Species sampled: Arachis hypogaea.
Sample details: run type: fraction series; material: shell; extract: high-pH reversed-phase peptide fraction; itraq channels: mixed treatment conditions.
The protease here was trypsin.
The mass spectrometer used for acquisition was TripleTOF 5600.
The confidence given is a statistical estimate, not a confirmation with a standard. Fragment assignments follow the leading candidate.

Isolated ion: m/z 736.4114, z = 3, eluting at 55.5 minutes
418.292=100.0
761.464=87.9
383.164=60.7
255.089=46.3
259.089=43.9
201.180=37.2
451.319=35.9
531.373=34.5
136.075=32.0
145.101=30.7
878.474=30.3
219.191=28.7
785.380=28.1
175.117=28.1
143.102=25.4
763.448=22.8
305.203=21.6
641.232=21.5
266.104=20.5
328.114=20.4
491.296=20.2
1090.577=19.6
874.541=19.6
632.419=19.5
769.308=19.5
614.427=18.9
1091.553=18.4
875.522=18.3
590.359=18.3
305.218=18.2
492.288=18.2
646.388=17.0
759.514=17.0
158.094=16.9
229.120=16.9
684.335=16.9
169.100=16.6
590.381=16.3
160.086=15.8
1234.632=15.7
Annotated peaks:
* 418.29 = b1
* 761.46 = b4
* 531.37 = b2
* 878.47 = y8
* 175.12 = y1
* 763.45 = y7
* 874.54 = b5
* 632.42 = b3
* 492.29 = y4
* 158.09 = y1-NH3
Suggested sequence: [+304.2054]-LITELVGSPDDASLGFLR (confidence 0.99)
PTMs: an iTRAQ 8-plex tag on the N-terminus
Elemental formula: C92[13C]7H163N24[15N]O31
Calculated mass: 2206.2152 Da
Mass error: -1.3 ppm
Matched intensity: 34%
Backbone bonds with an ion: 9 of 17
Protein match: mitogen-activated protein kinase (Ahy_A02g009876, A0A445EIF8)
Residues: 609-626
Organism: Arachis hypogaea
Precursor neutral mass: 2206.212 Da